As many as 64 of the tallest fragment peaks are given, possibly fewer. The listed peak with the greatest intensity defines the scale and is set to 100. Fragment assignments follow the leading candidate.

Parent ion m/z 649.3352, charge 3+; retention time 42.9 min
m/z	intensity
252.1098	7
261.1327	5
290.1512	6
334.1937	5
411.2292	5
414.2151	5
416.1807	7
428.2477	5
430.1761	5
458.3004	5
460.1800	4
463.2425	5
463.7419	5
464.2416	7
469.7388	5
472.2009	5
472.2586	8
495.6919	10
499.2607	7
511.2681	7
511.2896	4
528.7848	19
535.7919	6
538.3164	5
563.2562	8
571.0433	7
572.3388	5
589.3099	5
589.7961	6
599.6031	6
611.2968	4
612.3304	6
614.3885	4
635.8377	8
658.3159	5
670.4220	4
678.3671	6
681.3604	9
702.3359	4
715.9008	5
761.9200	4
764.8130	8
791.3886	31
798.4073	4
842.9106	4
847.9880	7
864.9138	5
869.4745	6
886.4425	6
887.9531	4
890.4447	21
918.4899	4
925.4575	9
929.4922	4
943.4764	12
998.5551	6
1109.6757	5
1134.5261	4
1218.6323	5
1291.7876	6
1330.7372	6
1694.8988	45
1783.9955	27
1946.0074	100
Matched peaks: 290.1512 y2, 563.2562 y4, 791.3886 y6, 890.4447 y7, 715.9008 y12++, 1694.8988 y14, 252.1098 b2, 943.4764 b8, 528.7848 b9++, 635.8377 b11++, 886.4425 b15++, 611.2968 b5-H2O, 925.4575 b8-H2O, 463.2425 b8-H2O++, 1946.0074 precursor, 463.7419 b8-H2O++ 13C
Call: GH[+57.0215]YTIGKEIVDLC[+57.0215]LDR [unlikely, 25%]; else [+57.0215]-GHYTIGKEIVDLC[+57.0215]LDR [unlikely, 10%]; else other [likely, 65%]
The peaks do not settle the modification site.

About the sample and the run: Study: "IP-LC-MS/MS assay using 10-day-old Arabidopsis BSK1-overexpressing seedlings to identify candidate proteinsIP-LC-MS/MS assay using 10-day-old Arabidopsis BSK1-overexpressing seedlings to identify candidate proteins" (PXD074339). The sample was obtained from Arabidopsis thaliana. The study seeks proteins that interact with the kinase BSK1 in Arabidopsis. Digestion was done with trypsin. Fragment spectra were generated by CID and measured on timsTOF Pro.